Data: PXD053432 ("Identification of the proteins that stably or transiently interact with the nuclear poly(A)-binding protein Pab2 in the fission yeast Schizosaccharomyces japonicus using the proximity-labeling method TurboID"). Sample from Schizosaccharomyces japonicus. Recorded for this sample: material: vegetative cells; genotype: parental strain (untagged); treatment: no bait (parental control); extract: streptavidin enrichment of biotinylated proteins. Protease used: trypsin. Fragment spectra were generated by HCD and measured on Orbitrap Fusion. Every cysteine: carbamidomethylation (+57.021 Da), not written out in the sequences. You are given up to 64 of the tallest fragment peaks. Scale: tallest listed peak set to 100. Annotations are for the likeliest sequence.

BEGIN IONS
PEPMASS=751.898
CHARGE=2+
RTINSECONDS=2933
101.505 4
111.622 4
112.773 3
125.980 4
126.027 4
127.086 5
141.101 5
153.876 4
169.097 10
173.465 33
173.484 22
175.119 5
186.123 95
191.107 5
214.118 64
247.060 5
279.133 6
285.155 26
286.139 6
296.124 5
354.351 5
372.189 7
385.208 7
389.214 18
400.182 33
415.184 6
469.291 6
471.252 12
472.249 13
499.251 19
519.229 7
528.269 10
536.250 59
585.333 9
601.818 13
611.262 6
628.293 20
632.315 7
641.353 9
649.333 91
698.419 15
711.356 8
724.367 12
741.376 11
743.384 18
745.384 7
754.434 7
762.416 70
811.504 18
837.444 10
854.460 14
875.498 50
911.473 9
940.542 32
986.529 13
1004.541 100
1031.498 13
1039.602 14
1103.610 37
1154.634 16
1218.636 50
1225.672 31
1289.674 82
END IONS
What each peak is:
186.123	a2
214.118	b2
285.155	b3
286.139	internal VAD
372.189	y3-NH3
385.208	internal VADV
389.214	y3
400.182	b4
415.184	internal ADVE
471.252	a5
472.249	y4-CH4SO
499.251	b5
536.250	y4
585.333	y5-CH4SO
611.262	b6-NH3
628.293	b6
649.333	y5
698.419	y6-CH4SO
741.376	b7
743.384	precursor-NH3++
745.384	y6-NH3
762.416	y6
811.504	y7-CH4SO
854.460	b8
875.498	y7
940.542	y8-CH4SO
986.529	y8-H2O
1004.541	y8
1103.610	y9
1154.634	y10-CH4SO
1218.636	y10
1225.672	y11-CH4SO
1289.674	y11
Leading candidate: NVADVELLLM(ox)QNK
Confidence: 0.99
Alternative assignments: none found
Formula: C64H111N17O22S; Monoisotopic mass: 1501.7810 Da; Explained intensity: 81%; Bond coverage: 9 of 12; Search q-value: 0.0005; Protein match: 60S ribosomal protein L32 (rpl32b, B6JYA4); Protein positions: 75-87; Residues the ladder does not order: N1-V2, Q11-K13